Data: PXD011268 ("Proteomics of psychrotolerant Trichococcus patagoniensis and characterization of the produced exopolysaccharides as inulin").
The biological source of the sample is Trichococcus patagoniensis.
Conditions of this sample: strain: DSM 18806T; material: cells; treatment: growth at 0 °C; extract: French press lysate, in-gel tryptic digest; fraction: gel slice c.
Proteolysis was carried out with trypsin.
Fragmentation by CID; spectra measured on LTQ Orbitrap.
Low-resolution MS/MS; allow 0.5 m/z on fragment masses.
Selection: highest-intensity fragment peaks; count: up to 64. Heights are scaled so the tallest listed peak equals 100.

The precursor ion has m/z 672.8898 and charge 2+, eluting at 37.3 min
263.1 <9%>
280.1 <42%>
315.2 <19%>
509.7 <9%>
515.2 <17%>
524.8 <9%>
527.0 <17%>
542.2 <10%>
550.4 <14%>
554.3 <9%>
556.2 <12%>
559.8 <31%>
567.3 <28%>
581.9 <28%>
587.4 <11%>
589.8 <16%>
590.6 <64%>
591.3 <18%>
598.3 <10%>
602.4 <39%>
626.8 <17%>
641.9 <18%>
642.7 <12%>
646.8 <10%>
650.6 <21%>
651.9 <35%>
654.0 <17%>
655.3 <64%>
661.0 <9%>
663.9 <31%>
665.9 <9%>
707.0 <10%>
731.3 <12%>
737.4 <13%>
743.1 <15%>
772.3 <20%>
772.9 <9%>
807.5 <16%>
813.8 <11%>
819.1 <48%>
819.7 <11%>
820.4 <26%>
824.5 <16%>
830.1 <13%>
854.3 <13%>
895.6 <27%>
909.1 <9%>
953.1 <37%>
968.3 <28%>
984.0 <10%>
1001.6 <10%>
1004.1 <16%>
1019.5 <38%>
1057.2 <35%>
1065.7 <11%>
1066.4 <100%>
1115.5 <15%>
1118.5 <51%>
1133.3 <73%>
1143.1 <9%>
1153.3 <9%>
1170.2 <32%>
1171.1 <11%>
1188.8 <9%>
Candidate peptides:
* IIVSC(cam)VASNILR: 99%
Molecular formula: C58H105N17O17S; Bond coverage: 5 of 11; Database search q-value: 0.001; From protein: Ribonuclease J (rnj, A0A2T5IRE2); Species: Trichococcus patagoniensis; Observed mass: 1343.765 Da
Marked peaks:
263.1 <9%> (unassigned)
280.1 <42%> (unassigned)
315.2 <19%> (unassigned)
509.7 <9%> (unassigned)
515.2 <17%> (y4)
524.8 <9%> (unassigned)
527.0 <17%> (unassigned)
542.2 <10%> (unassigned)
550.4 <14%> (unassigned)
554.3 <9%> (unassigned)
556.2 <12%> (unassigned)
559.8 <31%> (y10²⁺)
567.3 <28%> (unassigned)
581.9 <28%> (unassigned)
587.4 <11%> (unassigned)
589.8 <16%> (unassigned)
590.6 <64%> (unassigned)
591.3 <18%> (unassigned)
598.3 <10%> (unassigned)
602.4 <39%> (y5)
626.8 <17%> (unassigned)
641.9 <18%> (unassigned)
642.7 <12%> (unassigned)
646.8 <10%> (unassigned)
650.6 <21%> (unassigned)
651.9 <35%> (unassigned)
654.0 <17%> (unassigned)
655.3 <64%> (unassigned)
661.0 <9%> (unassigned)
663.9 <31%> (parent-H2O²⁺)
665.9 <9%> (unassigned)
707.0 <10%> (unassigned)
731.3 <12%> (unassigned)
737.4 <13%> (unassigned)
743.1 <15%> (b7)
772.3 <20%> (y7)
772.9 <9%> (unassigned)
807.5 <16%> (unassigned)
813.8 <11%> (unassigned)
819.1 <48%> (unassigned)
819.7 <11%> (unassigned)
820.4 <26%> (unassigned)
824.5 <16%> (unassigned)
830.1 <13%> (unassigned)
854.3 <13%> (unassigned)
895.6 <27%> (unassigned)
909.1 <9%> (unassigned)
953.1 <37%> (unassigned)
968.3 <28%> (unassigned)
984.0 <10%> (unassigned)
1001.6 <10%> (unassigned)
1004.1 <16%> (unassigned)
1019.5 <38%> (y9)
1057.2 <35%> (unassigned)
1065.7 <11%> (unassigned)
1066.4 <100%> (unassigned)
1115.5 <15%> (unassigned)
1118.5 <51%> (y10)
1133.3 <73%> (unassigned)
1143.1 <9%> (unassigned)
1153.3 <9%> (unassigned)
1170.2 <32%> (unassigned)
1171.1 <11%> (unassigned)
1188.8 <9%> (unassigned)